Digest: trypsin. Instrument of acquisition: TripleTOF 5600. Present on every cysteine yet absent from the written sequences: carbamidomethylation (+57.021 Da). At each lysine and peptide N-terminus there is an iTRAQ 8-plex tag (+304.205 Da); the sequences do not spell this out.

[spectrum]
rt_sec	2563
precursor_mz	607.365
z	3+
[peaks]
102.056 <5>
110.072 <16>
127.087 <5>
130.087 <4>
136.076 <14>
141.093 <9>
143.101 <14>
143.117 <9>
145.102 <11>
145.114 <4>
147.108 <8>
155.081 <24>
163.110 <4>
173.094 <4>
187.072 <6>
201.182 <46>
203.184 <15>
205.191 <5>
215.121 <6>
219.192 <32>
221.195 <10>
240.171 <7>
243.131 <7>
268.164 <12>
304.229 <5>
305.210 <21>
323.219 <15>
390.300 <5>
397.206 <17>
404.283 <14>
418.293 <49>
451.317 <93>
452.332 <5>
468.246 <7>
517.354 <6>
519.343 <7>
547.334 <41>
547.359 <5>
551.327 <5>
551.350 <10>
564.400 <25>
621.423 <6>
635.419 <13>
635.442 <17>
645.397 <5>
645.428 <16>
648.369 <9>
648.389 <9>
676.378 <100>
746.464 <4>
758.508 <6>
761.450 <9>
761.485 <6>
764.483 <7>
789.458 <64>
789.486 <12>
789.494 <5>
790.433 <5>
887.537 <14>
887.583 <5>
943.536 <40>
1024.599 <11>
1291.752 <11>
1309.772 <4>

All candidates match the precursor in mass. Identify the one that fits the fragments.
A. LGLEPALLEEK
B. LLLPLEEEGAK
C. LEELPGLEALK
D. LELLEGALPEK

Answer: C

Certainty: 99%
Peak assignments: 451.317 (y1), 564.400 (y2), 635.442 (y3), 764.483 (y4), 418.293 (b1), 547.334 (b2), 676.378 (b3), 789.458 (b4), 943.536 (b6), 746.464 (y4-18), 390.300 (a1), 519.343 (a2), 648.389 (a3), 127.087 (int(PG-28)), 155.081 (int(PG)), 243.131 (int(EL)), 268.164 (int(LPG)), 397.206 (int(ELPG)), 468.246 (int(PGLEA)), 102.056 (imm. E), 305.210 (cleaved tag)